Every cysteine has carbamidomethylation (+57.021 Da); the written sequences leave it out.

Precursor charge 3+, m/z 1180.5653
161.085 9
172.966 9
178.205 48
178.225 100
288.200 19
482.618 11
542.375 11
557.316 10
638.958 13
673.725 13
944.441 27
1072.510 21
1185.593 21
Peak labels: y2 = 288.200, y8 = 944.441, y9 = 1072.510, y10 = 1185.593
Top candidate: TFEK[+114.0429]CIIEAVSSACQSQTSILQGFSYSDLR
Probability: 60%
Observed mass: 3538.674 Da

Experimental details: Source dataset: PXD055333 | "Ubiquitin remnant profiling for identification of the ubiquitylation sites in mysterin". The sample comes from Homo sapiens. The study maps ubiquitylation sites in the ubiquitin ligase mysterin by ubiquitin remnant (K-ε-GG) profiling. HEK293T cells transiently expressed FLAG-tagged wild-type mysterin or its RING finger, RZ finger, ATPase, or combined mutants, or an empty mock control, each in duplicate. Sample conditions: strain: HEK293T; material: cells; genotype: mysterin ATPase mutant (K2426A/K2775A) overexpression; extract: K-ε-GG ubiquitin remnant peptide enrichment. Proteins were subjected to digestion with trypsin. Instrument and fragmentation method: Orbitrap Fusion Lumos, HCD.